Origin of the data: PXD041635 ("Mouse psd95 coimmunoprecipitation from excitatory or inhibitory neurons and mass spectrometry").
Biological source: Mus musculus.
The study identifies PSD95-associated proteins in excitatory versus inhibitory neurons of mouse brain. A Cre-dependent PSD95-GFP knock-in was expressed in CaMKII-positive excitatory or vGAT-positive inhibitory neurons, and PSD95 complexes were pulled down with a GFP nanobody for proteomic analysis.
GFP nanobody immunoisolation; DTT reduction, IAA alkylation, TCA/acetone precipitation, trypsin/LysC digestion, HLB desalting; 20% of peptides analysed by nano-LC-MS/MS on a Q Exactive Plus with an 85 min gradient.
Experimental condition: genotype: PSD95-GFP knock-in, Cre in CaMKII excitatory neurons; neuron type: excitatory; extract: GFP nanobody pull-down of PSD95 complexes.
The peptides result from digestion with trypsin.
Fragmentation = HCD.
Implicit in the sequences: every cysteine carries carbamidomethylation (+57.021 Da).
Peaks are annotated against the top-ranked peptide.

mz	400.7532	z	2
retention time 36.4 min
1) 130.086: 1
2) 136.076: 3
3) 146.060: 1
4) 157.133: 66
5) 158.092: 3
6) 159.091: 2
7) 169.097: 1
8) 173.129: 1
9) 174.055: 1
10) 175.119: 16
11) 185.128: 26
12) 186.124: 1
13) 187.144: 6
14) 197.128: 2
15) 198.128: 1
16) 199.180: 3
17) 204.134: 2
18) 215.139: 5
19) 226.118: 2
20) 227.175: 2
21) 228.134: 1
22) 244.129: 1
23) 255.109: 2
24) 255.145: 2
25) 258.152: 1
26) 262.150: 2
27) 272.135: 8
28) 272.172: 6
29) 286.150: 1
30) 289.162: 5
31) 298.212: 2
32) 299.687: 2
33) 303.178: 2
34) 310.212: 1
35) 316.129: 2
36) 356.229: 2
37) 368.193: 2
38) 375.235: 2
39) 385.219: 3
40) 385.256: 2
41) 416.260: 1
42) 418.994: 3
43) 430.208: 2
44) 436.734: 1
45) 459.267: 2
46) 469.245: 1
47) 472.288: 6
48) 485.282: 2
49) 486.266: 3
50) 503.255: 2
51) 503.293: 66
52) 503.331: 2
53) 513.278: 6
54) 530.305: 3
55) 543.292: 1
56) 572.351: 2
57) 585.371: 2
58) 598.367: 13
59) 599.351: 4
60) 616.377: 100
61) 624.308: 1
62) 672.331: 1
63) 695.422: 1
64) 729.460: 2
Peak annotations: {"y5": 616.377, "a2": 157.133, "y4": 503.293, "b2": 185.128, "y1": 175.119, "y5-H2O": 598.367, "y2-NH3": 272.135, "int LT-CO": 187.144, "int LT": 215.139, "y2": 289.162, "y5-NH3": 599.351, "y4-NH3": 486.266, "int LL-CO": 199.180, "y3-NH3": 385.219, "y1-NH3": 158.092, "b3": 298.212, "y4-H2O": 485.282, "y6": 729.460, "y6-H2O++": 356.229, "int LT-H2O": 197.128, "int LL": 227.175, "y5-H2O++": 299.687, "int LN": 228.134}
Leading candidate: ALLTLNR, probability 95%
Precursor mass error: +0.3 ppm | Share of listed intensity explained: 81% | Bond coverage: 5 of 6 | Protein: Inward rectifier potassium channel 16 (Kcnj16, Q9Z307) | Protein positions: 406-412 | Taxon: Mus musculus | Measured neutral mass: 799.492 Da | Stretches of unproven order: T4-L5
Further peaks fit a co-eluting peptide: DKWIENLQR (3+), giving b2 244.129, y2 303.178, y3 416.260, b3 430.208, y4 530.305, b4 543.292, b5 672.331